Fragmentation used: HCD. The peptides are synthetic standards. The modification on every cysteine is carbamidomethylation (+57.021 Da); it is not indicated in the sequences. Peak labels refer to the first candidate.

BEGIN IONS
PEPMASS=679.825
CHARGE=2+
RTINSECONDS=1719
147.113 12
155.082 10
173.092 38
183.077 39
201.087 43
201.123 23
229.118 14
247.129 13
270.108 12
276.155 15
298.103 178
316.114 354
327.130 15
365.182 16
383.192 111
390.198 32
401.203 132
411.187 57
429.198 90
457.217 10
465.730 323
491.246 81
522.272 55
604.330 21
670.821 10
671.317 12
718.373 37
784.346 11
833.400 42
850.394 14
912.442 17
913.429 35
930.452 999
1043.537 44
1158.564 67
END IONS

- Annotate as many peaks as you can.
  y1 147.113, y2 276.155, y3 390.198, y4 491.246, y5 604.330, y6 718.373, y7 833.400, y8 930.452, y8^2+ 465.730, y9 1043.537, y9^2+ 522.272, y10 1158.564, b2 201.087, b3 316.114, b4 429.198, y8-H2O 912.442, y8-NH3 913.429, y8-NH3^2+ 457.217, b2-H2O 183.077, b3-H2O 298.103, b4-H2O 411.187, b8-H2O 850.394, a2 173.092, a4 401.203, p-H2O^2+ 670.821, p-NH3^2+ 671.317, internal DL-CO 201.123, internal DL 229.118, internal PDN 327.130

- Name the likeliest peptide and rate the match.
  EADLPDNITNEK (prob. 99%)